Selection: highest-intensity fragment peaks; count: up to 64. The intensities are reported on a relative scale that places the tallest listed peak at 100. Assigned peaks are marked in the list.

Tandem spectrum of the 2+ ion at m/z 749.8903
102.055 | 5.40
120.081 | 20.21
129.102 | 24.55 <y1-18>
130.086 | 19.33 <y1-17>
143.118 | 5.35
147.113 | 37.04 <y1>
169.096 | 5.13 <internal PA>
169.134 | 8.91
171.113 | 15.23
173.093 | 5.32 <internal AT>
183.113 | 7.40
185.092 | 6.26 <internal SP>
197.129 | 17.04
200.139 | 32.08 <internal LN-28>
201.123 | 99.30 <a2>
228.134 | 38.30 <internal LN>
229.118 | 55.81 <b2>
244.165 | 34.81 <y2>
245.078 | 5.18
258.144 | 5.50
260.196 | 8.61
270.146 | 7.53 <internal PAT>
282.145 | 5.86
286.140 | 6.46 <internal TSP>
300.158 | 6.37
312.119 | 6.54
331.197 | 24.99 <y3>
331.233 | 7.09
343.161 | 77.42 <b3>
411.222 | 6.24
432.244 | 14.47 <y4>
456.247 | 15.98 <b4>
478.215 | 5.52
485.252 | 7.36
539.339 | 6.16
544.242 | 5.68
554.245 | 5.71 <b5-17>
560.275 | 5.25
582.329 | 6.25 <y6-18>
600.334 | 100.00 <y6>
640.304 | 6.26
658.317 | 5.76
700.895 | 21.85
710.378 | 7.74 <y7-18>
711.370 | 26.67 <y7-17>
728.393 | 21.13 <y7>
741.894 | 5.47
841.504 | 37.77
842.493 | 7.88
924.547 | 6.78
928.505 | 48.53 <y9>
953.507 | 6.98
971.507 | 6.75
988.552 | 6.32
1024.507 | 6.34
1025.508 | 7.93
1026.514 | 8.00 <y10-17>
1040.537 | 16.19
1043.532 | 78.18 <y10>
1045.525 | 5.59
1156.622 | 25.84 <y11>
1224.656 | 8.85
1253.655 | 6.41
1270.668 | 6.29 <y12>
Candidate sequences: {"DLNLDSIQPATSPK": 0.99}
PTMs: none
Chemical formula: C64H107N17O24
Calculated mass: 1497.7675 Da
Bonds covered: 10 of 13
Organism: Homo sapiens
Neutral mass: 1497.766 Da

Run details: The sample material stems from Homo sapiens. Recorded for this sample: method: Q Exactive, LC-MS/MS. The spectra were recorded with HCD fragmentation.